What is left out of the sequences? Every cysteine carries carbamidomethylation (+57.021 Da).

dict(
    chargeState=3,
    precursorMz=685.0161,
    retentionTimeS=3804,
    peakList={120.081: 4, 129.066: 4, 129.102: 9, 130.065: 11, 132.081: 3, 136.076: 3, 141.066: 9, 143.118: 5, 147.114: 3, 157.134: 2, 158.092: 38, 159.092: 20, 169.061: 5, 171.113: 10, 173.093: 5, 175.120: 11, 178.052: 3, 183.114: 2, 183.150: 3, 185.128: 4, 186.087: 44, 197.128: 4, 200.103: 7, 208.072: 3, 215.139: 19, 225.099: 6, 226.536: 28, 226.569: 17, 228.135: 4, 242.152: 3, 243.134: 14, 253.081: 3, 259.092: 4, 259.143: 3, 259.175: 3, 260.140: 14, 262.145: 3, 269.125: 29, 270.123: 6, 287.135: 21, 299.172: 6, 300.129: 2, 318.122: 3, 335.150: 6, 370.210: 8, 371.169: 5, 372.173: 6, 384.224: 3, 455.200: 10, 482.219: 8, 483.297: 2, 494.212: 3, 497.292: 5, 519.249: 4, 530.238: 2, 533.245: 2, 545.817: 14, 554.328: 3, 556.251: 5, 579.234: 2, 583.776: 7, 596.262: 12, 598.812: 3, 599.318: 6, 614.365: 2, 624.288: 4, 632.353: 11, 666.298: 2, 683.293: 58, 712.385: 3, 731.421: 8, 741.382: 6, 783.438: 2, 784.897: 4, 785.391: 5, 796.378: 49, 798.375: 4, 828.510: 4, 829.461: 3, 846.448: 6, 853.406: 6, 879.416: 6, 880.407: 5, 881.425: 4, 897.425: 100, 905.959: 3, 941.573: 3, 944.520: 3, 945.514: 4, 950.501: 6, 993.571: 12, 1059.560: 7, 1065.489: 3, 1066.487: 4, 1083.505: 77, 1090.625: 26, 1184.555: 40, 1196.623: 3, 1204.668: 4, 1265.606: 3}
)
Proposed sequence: LEELSPSTHNVDVPNVFR
P(correct): 90%
Mods: none | Monoisotopic mass: 2052.0276 Da | Bond coverage: 11 of 17 | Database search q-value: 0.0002 | Protein match: Eukaryotic translation initiation factor 5A (FOMPIDRAFT_1051070, S8FKJ4) | Protein positions: 73-90 | Neutral mass: 2052.026 Da
Explained peaks:
175.120,y1
632.353,y5
731.421,y6
846.448,y7
945.514,y8
1059.560,y9
1196.623,y10
598.812,y10++
741.382,y13++
784.897,y14++
905.959,y16++
243.134,b2
372.173,b3
158.092,y1-NH3
215.139,a2
120.081,imm(F)
785.391,y14++ iso1
Likely interfering peptide: NATWTLSNFCR (2+), giving b2 186.087, b3 287.135, y2 335.150, y3 482.219, y4 596.262, y5 683.293, y6 796.378, y7 897.425, y8 1083.505, y9 1184.555

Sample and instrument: The material is from Fomitopsis pinicola. Enzyme: trypsin. Instrument used: Orbitrap Exploris 480.